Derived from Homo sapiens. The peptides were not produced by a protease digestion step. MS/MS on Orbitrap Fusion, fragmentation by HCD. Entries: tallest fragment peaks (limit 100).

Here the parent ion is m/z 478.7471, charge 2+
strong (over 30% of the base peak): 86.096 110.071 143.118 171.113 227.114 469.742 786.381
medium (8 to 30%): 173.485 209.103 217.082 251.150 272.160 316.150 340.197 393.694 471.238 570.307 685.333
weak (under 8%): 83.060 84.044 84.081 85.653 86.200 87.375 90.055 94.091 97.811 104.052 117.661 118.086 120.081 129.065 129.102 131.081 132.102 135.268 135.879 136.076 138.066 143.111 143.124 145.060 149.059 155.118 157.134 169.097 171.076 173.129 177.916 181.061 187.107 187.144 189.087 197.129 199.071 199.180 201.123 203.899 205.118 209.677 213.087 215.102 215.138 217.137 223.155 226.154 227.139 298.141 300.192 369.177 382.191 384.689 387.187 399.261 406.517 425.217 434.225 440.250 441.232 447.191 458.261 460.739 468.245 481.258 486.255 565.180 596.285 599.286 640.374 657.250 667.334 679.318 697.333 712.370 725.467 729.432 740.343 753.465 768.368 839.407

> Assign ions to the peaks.
90.055 -> y1 +A | 227.114 -> y2 +H | 340.197 -> y3 +L | 471.238 -> y4 +M | 570.307 -> y5 +V | 685.333 -> y6 +D | 786.381 -> y7 +T | 393.694 -> y7^2 | 171.113 -> b2 +GL | 272.160 -> b3 +T | 387.187 -> b4 +D | 486.255 -> b5 +V | 434.225 -> b8^2 +MLH | 209.103 -> y2-18 | 768.368 -> y7-18 | 384.689 -> y7-18^2 | 441.232 -> y8-18^2 | 369.177 -> b4-18 | 468.245 -> b5-18 | 599.286 -> b6-18 | 712.370 -> b7-18 | 425.217 -> b8-18^2 | 143.118 -> a2 | 458.261 -> a5 | 469.742 -> precursor-18^2 | 187.107 -> int DV-28 | 187.144 -> int LT-28 | 189.087 -> int TD-28 | 197.129 -> int LT-18 | 199.071 -> int TD-18 | 215.102 -> int DV | 215.138 -> int LT | 217.082 -> int TD | 223.155 -> int LH-28 | 251.150 -> int LH | 298.141 -> int TDV-18 | 316.150 -> int TDV | 382.191 -> int MLH | 447.191 -> int TDVM | 481.258 -> int VMLH | 86.096 -> L/I immonium | 104.052 -> M immonium | 110.071 -> H immonium

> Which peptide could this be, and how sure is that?
GLTDVMLHA
Match probability: 99%

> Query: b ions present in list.
b2, b3, b4, b5 and b8.

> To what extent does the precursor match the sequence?
The m/z calculates to 478.7471, so the error is -0.1 ppm.

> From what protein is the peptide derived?
E3 ubiquitin-protein ligase HUWE1 (HUWE1, Q7Z6Z7), residues 580 to 588.

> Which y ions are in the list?
y1, y2, y3, y4, y5, y6 and y7.